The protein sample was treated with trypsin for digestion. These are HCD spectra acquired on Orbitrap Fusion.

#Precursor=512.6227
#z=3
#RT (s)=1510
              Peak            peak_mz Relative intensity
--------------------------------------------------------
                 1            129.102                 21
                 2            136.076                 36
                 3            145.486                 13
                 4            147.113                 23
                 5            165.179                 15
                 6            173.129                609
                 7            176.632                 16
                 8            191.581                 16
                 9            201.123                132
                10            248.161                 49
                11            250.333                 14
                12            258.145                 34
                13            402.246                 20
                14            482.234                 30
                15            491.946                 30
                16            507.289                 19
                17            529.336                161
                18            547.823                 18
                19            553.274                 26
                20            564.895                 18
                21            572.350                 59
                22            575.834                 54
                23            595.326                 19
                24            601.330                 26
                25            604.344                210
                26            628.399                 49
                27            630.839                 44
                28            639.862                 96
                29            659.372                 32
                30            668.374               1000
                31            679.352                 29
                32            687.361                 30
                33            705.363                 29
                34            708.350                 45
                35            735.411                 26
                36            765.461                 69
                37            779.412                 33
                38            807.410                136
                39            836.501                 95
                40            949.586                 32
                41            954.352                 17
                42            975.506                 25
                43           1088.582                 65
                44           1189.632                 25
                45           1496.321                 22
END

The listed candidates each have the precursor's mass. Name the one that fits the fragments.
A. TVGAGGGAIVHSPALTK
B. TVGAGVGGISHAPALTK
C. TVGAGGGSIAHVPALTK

C

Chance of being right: 99%
Fragment ions: y1-H2O 129.10, y1 147.11, a2 173.13, b2 201.12, y2 248.16, b3 258.15, b7-H2O 482.23, y5 529.34, y12++ 575.83, y13++ 604.34, y6 628.40, y14++ 639.86, y15-H2O++ 659.37, y15++ 668.37, y7 765.46, y8 836.50, y9 949.59